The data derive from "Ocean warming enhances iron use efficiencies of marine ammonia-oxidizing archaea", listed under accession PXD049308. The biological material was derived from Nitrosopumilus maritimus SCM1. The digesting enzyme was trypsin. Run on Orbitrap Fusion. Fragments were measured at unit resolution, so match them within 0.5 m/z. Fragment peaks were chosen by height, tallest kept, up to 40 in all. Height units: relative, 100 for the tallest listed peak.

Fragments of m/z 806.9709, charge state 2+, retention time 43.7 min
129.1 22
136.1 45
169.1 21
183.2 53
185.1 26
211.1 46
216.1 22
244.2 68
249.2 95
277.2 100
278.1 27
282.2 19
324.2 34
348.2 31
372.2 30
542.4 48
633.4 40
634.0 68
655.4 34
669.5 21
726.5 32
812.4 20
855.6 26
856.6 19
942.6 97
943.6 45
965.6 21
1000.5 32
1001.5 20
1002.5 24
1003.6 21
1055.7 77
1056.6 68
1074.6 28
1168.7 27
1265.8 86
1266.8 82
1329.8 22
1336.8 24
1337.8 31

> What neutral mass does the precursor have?
With 1.00728 as the proton mass, (m/z − 1.00728) × 2 = 1611.927 Da.

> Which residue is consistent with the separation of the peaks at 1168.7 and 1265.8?
The spacing comes out at 97.1. That corresponds to proline (P), residue mass 97.1.

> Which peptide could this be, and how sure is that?
- YLAPILSEAIGIQPK [very high, 99%]

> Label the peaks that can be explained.
b2+ at 277.2, y9+ at 942.6, a2+ at 249.2, y12+ at 1265.8, y12+ isotope at 1266.8, y10+ at 1055.7, y2+ at 244.2, y5+ at 542.4, y9+ isotope at 943.6, y12++ at 633.4, y6+ at 655.4, y7+ at 726.5, b3+ at 348.2, y3+ at 372.2, y11+ at 1168.7, y8+ at 855.6, y13+ at 1336.8, y1-H2O+ at 129.1